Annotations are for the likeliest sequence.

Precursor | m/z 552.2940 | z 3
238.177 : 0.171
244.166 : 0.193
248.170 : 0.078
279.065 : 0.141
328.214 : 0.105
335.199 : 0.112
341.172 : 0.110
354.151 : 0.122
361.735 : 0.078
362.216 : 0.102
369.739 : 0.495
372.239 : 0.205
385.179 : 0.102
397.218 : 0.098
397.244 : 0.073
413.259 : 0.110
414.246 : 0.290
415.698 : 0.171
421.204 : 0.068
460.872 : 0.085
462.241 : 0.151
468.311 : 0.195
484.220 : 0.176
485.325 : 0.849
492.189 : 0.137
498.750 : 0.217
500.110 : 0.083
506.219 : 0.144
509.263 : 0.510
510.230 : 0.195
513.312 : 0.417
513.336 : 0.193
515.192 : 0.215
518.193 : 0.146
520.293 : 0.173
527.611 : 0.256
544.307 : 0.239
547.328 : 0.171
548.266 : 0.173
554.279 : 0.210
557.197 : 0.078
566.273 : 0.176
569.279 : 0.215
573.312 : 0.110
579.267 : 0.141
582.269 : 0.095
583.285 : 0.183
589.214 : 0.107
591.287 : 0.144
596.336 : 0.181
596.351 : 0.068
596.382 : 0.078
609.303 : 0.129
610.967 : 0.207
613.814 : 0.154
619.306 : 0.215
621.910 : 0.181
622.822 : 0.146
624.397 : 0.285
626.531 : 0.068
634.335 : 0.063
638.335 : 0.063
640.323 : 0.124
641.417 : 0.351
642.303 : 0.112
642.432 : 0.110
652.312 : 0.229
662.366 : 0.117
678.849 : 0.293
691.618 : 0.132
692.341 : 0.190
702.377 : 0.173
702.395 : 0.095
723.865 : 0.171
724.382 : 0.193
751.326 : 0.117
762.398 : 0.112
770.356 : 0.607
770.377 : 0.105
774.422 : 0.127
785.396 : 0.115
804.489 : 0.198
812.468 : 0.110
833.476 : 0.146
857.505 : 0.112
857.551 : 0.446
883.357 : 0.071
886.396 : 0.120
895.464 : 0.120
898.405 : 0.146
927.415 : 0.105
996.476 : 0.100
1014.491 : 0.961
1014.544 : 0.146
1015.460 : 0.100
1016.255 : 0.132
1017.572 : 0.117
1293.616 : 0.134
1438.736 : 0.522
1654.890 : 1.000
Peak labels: y3 +STK (335.199); y5 +C[Carbamidomethyl]F (642.303); y7 +GA (770.356); y9 +PF (1014.491); b4 (414.246); b5 +V (513.312); b6 +K (641.417); b7^2+ +P (369.739); y9-H2O (996.476); y9-H2O^2+ (498.750); b4-NH3 (397.218); b6-NH3 (624.397); a5 (485.325); parent (1654.890)
What it could be: {"RVASVKPFGAC[Carbamidomethyl]FSTK": "highly likely, 90%"}
Monoisotopic mass: 1653.8661 Da
Error: -3.6 ppm
Backbone bonds with an ion: 7 of 14
Residues whose order the peaks leave open: R1-S4, G9-A10, C11-F12, S13-K15

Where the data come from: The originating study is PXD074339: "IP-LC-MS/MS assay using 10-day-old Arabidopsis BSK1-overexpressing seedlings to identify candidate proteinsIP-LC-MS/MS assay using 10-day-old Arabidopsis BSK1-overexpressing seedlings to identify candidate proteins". Material from Arabidopsis thaliana was analysed. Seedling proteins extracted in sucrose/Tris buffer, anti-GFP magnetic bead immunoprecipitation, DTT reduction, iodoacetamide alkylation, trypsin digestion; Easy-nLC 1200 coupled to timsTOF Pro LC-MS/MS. The sample: material: seedlings; time: 10 days; extract: anti-GFP immunoprecipitation. Digestion enzyme: trypsin. Peptides were fragmented with CID and the spectra were recorded on timsTOF Pro.